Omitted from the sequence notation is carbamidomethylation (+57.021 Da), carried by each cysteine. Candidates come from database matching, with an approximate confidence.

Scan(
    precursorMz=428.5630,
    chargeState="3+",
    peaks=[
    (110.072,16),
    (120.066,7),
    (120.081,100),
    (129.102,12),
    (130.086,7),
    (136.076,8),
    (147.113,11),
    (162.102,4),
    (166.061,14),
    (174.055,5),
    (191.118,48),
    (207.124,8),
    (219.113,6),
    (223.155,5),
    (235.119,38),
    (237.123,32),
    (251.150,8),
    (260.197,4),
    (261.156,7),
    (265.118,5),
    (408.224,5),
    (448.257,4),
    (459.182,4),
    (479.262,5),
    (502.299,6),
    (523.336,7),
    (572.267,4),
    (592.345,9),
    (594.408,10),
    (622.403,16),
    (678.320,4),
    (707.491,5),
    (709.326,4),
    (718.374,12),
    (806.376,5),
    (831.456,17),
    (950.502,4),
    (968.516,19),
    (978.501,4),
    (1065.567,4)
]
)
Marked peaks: 120.081 is imm F | 191.118 is a2 | 235.119 is int(PH) | 968.516 is y8 | 831.456 is y7 | 110.072 is imm H | 718.374 is y6 | 129.102 is y1-H2O | 147.113 is y1 | 207.124 is int(PH-CO) | 251.150 is int(HL) | 130.086 is y1-NH3 | 219.113 is b2 | 502.299 is y4 | 223.155 is int(HL-CO) | 678.320 is int(PHLTDN) | 260.197 is y2 | 950.502 is y8-H2O | 1065.567 is y9 | 459.182 is int(TDNQ)
Call: AFPHLTDNQIK
P(correct): 99%
Mods: none
Formula: C58H90N16O17
Matched intensity: 68%
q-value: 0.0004
Measured neutral mass: 1282.667 Da
Order not fixed by the main ion series: A1-F2, T6-D7, N8-Q9

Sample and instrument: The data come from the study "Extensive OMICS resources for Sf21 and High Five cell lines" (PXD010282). The study's record names Spodoptera frugiperda and Trichoplusia ni. The sample was digested using trypsin. Fragment peaks have been charge-reduced to 1+ wherever their charge could be determined.